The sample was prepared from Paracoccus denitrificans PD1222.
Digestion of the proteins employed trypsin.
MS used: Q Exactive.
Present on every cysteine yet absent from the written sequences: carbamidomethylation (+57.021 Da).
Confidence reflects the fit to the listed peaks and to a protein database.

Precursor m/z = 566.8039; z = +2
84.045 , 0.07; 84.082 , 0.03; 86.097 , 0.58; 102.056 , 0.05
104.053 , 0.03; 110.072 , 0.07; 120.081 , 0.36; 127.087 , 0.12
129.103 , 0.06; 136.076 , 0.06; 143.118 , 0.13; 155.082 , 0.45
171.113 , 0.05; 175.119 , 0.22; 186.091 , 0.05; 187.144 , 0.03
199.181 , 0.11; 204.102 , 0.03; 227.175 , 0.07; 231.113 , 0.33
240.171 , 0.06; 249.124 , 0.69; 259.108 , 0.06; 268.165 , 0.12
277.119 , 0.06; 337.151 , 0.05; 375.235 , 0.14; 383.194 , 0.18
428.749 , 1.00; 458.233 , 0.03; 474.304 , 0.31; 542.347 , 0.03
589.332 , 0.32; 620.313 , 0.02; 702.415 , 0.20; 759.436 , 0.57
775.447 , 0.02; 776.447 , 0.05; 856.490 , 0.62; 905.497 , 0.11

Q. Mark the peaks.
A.
84.045 E-H2O immonium
86.097 L/I immonium
102.056 a1+
120.081 F immonium
127.087 internal PG-CO
143.118 internal GL-CO
155.082 internal PG
171.113 internal GL
175.119 y1+
249.124 a2+
259.108 b2-H2O+
268.165 internal PGL
277.119 b2+
375.235 y3+
383.194 internal PGLD
428.749 y8++
474.304 y4+
589.332 y5+
702.415 y6+
759.436 y7+
856.490 y8+

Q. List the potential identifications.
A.
1. EFPGLDVSLR	0.99

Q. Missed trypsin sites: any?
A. Missed cleavages: none.